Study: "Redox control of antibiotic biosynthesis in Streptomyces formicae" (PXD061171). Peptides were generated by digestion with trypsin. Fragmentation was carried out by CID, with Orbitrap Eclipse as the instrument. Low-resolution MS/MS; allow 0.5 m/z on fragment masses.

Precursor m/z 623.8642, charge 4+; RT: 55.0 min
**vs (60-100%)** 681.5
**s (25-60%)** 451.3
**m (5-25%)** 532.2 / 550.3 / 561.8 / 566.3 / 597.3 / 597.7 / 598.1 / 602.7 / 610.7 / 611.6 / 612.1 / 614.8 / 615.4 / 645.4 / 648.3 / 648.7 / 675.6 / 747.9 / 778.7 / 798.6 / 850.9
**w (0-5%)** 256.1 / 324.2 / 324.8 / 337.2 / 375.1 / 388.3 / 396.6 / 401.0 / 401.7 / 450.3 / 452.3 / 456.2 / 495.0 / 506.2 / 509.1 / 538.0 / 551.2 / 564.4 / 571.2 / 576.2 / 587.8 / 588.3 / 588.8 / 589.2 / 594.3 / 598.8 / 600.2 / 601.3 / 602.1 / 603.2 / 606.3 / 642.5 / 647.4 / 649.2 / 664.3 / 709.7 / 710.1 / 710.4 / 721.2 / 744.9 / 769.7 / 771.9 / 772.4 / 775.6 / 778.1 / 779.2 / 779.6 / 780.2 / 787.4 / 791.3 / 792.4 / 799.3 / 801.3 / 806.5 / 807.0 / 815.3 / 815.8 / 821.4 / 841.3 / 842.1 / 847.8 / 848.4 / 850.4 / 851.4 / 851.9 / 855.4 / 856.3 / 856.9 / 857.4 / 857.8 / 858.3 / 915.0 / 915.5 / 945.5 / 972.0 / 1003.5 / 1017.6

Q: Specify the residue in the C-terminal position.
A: Lysine, symbol K.

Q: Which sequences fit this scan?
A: (tmtpro)-K(tmtpro)LC(cam)SVTGSTSAQNVK(tmtpro)
Reliability: high

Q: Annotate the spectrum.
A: {"451.3": "y1", "452.3": "y1 M+1", "550.3": "y2", "551.2": "y2 M+1", "598.1": "y9^2+", "648.7": "y10^2+", "664.3": "y3", "792.4": "y4"}

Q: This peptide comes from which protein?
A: Glutamate ABC transporter substrate-binding protein (J4032_09030, A0ABY3WPC1), residues 149 to 163 (other genes whose proteins hold it: 1).